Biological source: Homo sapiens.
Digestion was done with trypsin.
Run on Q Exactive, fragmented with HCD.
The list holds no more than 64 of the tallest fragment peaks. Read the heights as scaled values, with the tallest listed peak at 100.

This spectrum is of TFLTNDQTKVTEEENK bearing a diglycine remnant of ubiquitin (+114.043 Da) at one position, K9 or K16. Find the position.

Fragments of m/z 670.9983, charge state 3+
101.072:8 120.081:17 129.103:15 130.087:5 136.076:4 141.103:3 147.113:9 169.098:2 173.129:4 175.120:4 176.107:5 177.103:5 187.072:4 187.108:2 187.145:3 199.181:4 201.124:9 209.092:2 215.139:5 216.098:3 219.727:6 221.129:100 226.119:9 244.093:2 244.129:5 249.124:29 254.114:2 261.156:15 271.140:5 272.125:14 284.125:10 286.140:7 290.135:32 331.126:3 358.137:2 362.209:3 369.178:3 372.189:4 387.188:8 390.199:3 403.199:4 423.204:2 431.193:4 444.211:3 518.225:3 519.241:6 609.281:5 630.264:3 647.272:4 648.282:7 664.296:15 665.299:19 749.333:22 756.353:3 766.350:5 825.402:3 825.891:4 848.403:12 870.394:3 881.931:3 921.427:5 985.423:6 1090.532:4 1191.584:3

The peptide is TFLTNDQTK[+114.0429]VTEEENK, with the modification on K9. Supporting ion data: y1 at 147.113, y6 at 749.333 and y7 at 848.403. Fit: K9, not K16.

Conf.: probable, 90%
Explained peaks: y1 +K at 147.113, y2 +N at 261.156, y3 +E at 390.199, y4 +E at 519.241, y5 +E at 648.282, y6 +T at 749.333, y7 +V at 848.403, y8 +K[+114.0429] at 1090.532, y9 +T at 1191.584, y14++ at 881.931, b2 +TF at 249.124, b3 +L at 362.209, b8 at 921.427, y1-H2O at 129.103, y1-NH3 at 130.087, y2-NH3 at 244.129, y3-H2O at 372.189, y12-NH3++ at 766.350, a2 at 221.129, int VT-CO at 173.129, int LT-CO at 187.145, int VT at 201.124, int LT at 215.139, int TN at 216.098, int DQ at 244.093, int TND at 331.126, int NDQ at 358.137, int LTND at 444.211, immonium Q at 101.072, immonium F at 120.081